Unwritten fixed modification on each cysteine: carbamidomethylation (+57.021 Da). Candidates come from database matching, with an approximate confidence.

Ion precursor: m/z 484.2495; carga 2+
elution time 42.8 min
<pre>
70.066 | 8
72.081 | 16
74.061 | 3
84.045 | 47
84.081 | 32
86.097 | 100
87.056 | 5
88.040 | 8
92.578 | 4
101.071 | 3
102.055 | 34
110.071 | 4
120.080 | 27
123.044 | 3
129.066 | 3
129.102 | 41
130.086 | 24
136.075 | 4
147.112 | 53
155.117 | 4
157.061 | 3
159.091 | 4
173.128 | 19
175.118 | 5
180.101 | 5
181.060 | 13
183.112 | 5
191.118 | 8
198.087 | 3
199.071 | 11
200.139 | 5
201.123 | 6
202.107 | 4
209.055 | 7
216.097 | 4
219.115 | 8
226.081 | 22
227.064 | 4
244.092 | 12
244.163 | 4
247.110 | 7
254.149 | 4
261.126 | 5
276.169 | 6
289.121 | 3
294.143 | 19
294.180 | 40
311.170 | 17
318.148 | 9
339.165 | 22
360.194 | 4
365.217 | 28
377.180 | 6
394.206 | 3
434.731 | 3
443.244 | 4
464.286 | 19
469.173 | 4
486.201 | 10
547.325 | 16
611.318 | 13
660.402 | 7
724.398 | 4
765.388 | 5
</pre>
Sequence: ENIM(+15.99)VAFK - secure
Modifications: oxidation on M4; Monoisotopic mass: 966.4845 Da; Precursor mass error: -0.0 ppm; Intensity explained: 74%; Bond coverage: 6 of 7; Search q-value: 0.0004; Source protein: Aquaporin-4 (AQP4, P55087); Location: 20-27; Protein's organism: Homo sapiens; Residues the ladder does not order: E1-N2
Explained peaks:
147.112  y1
294.180  y2
365.217  y3
464.286  y4
611.318  y5
724.398  y6
244.092  b2
129.102  y1-H2O
130.086  y1-NH3
276.169  y2-H2O
547.325  y5-CH4SO
660.402  y6-CH4SO
226.081  b2-H2O
227.064  b2-NH3
339.165  b3-H2O
486.201  b4-H2O
102.055  a1
216.097  a2
219.115  internal M(+15.99)V-CO
247.110  internal M(+15.99)V
261.126  internal IM(+15.99)
318.148  internal M(+15.99)VA
360.194  internal IM(+15.99)V
72.081  V immonium
84.045  E-H2O immonium
84.081  K-NH3 immonium
86.097  L/I immonium
87.056  N immonium
120.080  F immonium

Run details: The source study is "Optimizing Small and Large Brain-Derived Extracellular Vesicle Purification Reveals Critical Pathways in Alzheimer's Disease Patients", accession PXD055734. Derived from Homo sapiens. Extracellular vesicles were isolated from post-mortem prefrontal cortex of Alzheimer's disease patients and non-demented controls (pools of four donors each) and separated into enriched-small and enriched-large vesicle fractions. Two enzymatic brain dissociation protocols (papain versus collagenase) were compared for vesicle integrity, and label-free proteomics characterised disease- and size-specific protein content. Proteins were subjected to digestion with trypsin. Note that the data were acquired on Q Exactive with HCD fragmentation.